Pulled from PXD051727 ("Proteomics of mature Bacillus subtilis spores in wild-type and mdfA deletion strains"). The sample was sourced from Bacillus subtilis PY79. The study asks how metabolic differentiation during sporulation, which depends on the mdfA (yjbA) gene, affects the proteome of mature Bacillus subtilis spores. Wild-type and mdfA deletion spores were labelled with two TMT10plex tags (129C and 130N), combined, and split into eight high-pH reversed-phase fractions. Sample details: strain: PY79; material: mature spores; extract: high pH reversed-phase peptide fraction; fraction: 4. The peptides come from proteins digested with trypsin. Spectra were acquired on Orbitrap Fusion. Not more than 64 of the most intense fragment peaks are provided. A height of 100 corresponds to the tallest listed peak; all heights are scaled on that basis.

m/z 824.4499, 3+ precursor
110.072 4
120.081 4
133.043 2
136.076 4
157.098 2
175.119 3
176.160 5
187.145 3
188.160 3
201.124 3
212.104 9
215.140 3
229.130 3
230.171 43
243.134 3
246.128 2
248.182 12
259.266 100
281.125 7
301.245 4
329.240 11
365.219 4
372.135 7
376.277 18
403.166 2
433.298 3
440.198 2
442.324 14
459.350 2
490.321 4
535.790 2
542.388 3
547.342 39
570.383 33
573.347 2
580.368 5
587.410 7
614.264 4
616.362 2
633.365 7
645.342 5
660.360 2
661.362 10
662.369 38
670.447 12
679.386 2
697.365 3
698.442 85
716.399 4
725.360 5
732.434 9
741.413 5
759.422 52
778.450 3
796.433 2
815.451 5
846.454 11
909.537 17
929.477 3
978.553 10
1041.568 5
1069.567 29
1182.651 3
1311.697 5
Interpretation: (tmt)-VLQQPNC(cam)LEVTISPN(deam)GNK(tmt) selected as M+1
P(correct): 90%
Mods: a TMT 6/10/11-plex tag on the N-terminus, carbamidomethylation on C7, deamidation on N15 and a TMT 6/10/11-plex tag on K18
Elemental formula: C101[13C]8H182N26[15N]2O34S
From protein: Spore coat protein E (cotE, P14016)
Protein positions: 107-124
Stretches of unproven order: P5-N6, V10-I12
Assigned peaks: 133.043 C(cam) immonium, 187.145 internal TI-CO, 201.124 internal VT, 212.104 internal PN, 215.140 internal TI, 230.171 cleaved tag, 243.134 internal LE, 301.245 a1+, 329.240 b1+, 372.135 internal PNC(cam), 376.277 y1+, 403.166 internal C(cam)LE, 442.324 b2+, 490.321 y2+, 542.388 a3+, 547.342 y3+, 570.383 b3+, 614.264 internal PNC(cam)LE, 645.342 y4-NH3+, 662.369 y4+, 670.447 a4+, 698.442 b4+, 759.422 y5+, 846.454 y6+, 909.537 b6+, 1041.568 a7+, 1069.567 b7+, 1182.651 b8+, 1311.697 b9+